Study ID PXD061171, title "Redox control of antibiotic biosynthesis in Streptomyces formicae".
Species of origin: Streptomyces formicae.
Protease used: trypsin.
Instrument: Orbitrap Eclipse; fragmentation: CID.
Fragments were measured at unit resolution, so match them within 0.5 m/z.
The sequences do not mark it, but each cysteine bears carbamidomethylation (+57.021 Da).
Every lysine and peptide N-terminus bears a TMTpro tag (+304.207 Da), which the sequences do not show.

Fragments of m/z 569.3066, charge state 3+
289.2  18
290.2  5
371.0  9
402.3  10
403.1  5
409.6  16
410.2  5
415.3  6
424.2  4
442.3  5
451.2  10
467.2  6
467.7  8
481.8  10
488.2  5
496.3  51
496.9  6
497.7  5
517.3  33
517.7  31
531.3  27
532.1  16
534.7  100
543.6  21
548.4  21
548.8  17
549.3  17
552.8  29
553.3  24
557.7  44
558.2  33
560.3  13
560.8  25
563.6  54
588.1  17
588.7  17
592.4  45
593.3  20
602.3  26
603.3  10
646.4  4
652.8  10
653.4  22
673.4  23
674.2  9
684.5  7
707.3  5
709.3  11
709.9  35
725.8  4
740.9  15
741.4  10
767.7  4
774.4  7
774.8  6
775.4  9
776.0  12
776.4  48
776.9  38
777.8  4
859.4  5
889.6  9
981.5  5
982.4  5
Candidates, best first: {"STVPSADAAAELNR": "99%"}
Monoisotopic mass: 1704.8967 Da
Explained intensity: 38%
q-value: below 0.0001
Source protein: Uncharacterized protein (KY5_6405c, A0A291QIZ3)
Protein positions: 106-119
Species: Streptomyces formicae
Neutral mass: 1704.898 Da
Residues the ladder does not order: S1-V3, P4-S5, N13-R14
Ions assigned:
- 289.2: y2
- 402.3: y3
- 481.8: b7++
- 517.3: b8++
- 531.3: y4
- 552.8: b9++
- 557.7: y11++
- 563.6: p-H2O+++
- 592.4: b3
- 593.3: b3 isotope
- 602.3: y5
- 603.3: y5 isotope
- 652.8: b11++
- 673.4: y6
- 674.2: y6 isotope
- 709.3: b12++
- 776.4: b5
- 859.4: y8